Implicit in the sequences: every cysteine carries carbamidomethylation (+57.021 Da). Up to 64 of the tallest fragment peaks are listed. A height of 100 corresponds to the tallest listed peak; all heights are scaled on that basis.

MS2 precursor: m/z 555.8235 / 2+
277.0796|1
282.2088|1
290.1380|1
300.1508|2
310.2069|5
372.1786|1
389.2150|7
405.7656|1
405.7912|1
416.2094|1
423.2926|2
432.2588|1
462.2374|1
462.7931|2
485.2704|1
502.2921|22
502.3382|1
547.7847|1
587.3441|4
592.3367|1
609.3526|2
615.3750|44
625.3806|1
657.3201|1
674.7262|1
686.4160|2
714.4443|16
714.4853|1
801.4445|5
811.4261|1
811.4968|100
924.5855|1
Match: ADIPVIIVDR
Certainty: 0.99
PTMs: none
Elemental formula: C50H87N13O15
Calculated monoisotopic mass: 1109.6445 Da
Error: -10.8 ppm
Bonds covered: 7 of 9
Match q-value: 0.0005
Measured neutral mass: 1109.632 Da
Order not shown by the fragments: A1-D2, D9-R10
Peak labels: y2 = 290.1380; y3 = 389.2150; y4 = 502.2921; y5 = 615.3750; y6 = 714.4443; y7 = 811.4968; y8 = 924.5855; y8++ = 462.7931; b3 = 300.1508; b6 = 609.3526; y3-NH3 = 372.1786; y4-NH3 = 485.2704; int IPV = 310.2069; int IPVI = 423.2926

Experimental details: enzyme=trypsin.